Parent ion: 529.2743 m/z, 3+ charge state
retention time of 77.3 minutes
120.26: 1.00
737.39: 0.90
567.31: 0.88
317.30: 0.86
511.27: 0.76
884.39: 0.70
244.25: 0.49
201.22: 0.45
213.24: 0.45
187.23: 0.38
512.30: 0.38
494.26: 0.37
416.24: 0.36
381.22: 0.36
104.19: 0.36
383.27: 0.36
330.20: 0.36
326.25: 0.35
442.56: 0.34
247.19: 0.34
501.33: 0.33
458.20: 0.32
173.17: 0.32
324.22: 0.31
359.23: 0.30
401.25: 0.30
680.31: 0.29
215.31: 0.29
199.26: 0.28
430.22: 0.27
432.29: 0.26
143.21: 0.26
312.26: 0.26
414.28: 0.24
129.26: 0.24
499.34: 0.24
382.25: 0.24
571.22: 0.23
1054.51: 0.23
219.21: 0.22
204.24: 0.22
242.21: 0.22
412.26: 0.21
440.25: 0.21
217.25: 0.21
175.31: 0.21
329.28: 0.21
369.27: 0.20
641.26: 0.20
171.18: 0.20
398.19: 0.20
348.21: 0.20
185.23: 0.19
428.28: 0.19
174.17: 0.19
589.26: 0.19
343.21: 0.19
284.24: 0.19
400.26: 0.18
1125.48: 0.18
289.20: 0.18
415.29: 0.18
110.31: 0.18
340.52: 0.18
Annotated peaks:
  104.19 imm. M
  120.26 imm. F
  244.25 y(2)+
  284.24 y(5)++
  348.21 b(3)+
  369.27 y(7)++
  381.22 y(3)+
  416.24 b(8)-H2O++
  442.56 y(8)++
  499.34 y(9)++
  501.33 b(10)-H2O++
  567.31 y(5)+
  571.22 b(6)-H2O+
  589.26 b(6)+
  680.31 y(6)+
  737.39 y(7)+
  884.39 y(8)+
  1054.51 y(10)+
  1125.48 y(11)+
Candidate sequences:
- MDTLAGIFGIGQ[+0.9840]HPK	95%
Mods: deamidation on Q12; Elemental formula: C71H112N18O21S; Precursor mass error: +2.6 ppm; Backbone bonds with an ion: 10 of 14; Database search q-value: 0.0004; Neutral mass: 1584.801 Da; Order taken from the database: M1-T3, G11-Q12, P14-K15

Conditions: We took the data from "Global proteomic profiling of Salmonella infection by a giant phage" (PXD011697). The origin of the sample is Salmonella phage SPN3US. Sample details: material: cells; medium: M9CA medium with glucose. The peptides result from digestion with trypsin. Analysis was carried out on Orbitrap Fusion Lumos. Fragment tolerance: 0.5 m/z.